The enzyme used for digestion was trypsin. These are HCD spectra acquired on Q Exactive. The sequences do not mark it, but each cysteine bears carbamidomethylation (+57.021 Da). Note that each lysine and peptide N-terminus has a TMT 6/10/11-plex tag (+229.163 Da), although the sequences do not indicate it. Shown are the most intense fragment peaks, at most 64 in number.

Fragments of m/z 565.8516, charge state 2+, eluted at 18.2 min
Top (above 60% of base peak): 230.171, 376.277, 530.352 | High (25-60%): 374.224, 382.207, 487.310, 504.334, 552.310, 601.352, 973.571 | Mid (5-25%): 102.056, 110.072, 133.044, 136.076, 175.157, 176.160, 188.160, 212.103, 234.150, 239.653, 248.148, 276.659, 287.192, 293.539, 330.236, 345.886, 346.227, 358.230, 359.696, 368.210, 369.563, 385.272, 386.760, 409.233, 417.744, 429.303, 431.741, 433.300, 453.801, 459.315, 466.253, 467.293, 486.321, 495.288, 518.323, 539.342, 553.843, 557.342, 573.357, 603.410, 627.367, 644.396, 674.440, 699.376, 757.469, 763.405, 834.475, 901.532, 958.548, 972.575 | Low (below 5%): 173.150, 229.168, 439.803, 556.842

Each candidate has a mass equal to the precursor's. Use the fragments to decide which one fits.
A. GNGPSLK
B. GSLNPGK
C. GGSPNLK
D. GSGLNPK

Pick B, GSLNPGK. The number of matched b and y ions is 2 for A, 8 for B, 3 for C and 4 for D.

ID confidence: confident
Fragment ions: 230.171 is intact tag, 287.192 is b1+, 346.227 is a2+, 374.224 is b2+, 376.277 is y1+, 382.207 is LNPG internal, 433.300 is y2+, 459.315 is a3+, 487.310 is b3+, 530.352 is y3+, 556.842 is precursor-H2O++, 557.342 is precursor-NH3++, 573.357 is a4+, 601.352 is b4+, 627.367 is y4-NH3+, 644.396 is y4+
Likely interfering peptide: QHGPNVCAVQK [z=3] - 495.288 is b2+, 504.334 is y2+, 552.310 is b3+, 674.440 is y4+, 763.405 is b5+, 834.475 is y5+